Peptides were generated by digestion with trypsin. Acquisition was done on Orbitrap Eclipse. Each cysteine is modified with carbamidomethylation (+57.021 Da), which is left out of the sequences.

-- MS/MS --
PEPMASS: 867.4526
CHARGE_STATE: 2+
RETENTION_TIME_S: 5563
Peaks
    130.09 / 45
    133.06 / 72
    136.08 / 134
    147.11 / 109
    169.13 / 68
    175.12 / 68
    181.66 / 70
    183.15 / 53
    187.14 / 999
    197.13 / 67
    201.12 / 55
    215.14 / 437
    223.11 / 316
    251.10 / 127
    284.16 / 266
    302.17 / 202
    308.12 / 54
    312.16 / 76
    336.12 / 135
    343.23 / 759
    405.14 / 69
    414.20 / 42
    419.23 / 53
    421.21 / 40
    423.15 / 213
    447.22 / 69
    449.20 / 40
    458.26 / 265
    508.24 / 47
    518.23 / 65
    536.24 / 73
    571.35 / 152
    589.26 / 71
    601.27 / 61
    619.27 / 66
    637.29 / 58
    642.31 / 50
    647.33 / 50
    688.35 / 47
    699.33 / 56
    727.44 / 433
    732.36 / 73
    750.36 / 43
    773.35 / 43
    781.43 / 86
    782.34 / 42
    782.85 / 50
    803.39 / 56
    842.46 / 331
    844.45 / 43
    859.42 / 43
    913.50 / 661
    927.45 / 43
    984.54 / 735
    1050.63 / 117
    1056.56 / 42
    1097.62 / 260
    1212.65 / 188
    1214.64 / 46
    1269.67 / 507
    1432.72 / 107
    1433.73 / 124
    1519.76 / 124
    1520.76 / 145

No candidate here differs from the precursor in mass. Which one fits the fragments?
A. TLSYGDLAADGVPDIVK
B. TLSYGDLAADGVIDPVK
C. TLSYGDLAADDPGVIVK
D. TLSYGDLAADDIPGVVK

The answer is TLSYGDLAADGVIDPVK, option B.

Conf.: confident
Annotation: {"130.09": "y_1-17", "136.08": "immonium Y", "147.11": "y_1", "187.14": "a_2", "197.13": "b_2-18", "201.12": "int LS", "215.14": "b_2", "223.11": "int SY-28", "251.10": "int SY", "284.16": "b_3-18", "302.17": "b_3", "308.12": "int SYG", "312.16": "int DPV", "336.12": "int YGD", "343.23": "y_3", "421.21": "int LSYG", "423.15": "int SYGD", "447.22": "b_4-18", "449.20": "int YGDL", "458.26": "y_4", "571.35": "y_5", "619.27": "b_6-18", "637.29": "b_6", "727.44": "y_7", "732.36": "b_7-18", "750.36": "b_7", "803.39": "b_8-18", "842.46": "y_8", "913.50": "y_9", "984.54": "y_10", "1097.62": "y_11", "1212.65": "y_12", "1269.67": "y_13", "1432.72": "y_14", "1433.73": "y_14 13C", "1519.76": "y_15", "1520.76": "y_15 13C"}